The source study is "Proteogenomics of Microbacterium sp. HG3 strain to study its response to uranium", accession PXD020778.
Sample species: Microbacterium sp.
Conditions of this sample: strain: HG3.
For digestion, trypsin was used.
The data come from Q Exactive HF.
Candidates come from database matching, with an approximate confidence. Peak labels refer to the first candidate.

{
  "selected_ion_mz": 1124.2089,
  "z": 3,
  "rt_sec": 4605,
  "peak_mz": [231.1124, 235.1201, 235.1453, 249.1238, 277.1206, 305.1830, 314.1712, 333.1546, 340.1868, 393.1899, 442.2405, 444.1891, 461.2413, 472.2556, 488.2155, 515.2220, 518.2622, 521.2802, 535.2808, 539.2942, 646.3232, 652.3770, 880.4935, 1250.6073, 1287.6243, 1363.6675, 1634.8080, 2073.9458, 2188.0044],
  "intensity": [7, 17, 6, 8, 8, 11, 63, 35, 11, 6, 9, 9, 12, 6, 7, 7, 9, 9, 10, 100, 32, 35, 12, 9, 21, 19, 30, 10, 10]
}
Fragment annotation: 305.1830 is y3 +GTK, 442.2405 is y4 +H, 539.2942 is y5 +P, 652.3770 is y6 +I, 880.4935 is y8 +LD, 1287.6243 is y11 +YED, 1634.8080 is y14 +PHL, 314.1712 is b3 +ALE, 461.2413 is b4 +F, 518.2622 is b5 +G, 646.3232 is b6 +Q, 521.2802 is y5-H2O, 235.1201 is int(PH), 249.1238 is int(EF-CO), 277.1206 is int(EF), 333.1546 is int(FGQ), 340.1868 is int(EPI), 393.1899 is int(PHGT)
Proposed sequence: ALEFGQPEPIETYSSSPHLYEDLDIPHGTK
Confidence: probable, 90%
Modified residues: none; Elemental formula: C152H224N36O51; Monoisotopic mass: 3369.6041 Da; Cleavages seen: 11 of 29